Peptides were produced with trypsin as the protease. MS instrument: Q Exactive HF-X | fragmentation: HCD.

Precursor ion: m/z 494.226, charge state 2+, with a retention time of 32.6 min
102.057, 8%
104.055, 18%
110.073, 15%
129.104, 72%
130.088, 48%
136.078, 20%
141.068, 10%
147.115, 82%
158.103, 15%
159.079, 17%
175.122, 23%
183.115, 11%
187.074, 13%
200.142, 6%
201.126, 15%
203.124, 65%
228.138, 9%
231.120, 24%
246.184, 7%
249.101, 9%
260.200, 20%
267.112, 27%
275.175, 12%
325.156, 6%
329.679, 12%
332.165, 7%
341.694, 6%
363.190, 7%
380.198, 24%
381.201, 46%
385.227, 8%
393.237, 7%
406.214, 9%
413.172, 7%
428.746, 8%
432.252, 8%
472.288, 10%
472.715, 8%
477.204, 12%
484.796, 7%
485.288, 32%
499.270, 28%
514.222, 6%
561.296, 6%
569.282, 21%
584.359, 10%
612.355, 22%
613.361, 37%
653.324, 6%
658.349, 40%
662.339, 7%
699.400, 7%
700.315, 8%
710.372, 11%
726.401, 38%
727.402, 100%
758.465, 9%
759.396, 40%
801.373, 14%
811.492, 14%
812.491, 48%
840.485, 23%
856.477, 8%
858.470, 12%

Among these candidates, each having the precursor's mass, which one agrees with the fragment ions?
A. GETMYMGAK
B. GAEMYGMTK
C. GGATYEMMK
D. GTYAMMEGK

A (GETMYMGAK). A count of matched b and y ions gives 6 for A, 1 for B, 1 for C and 2 for D.

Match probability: 0.99
Labelled peaks:
immonium E: 102.06
immonium M: 104.06
y1-18: 129.10
y1-17: 130.09
immonium Y: 136.08
y1: 147.12
a2: 159.08
b2: 187.07
y2-18: 200.14
y2-17: 201.13
y3: 275.18
y4: 406.21
y5: 569.28
y7: 801.37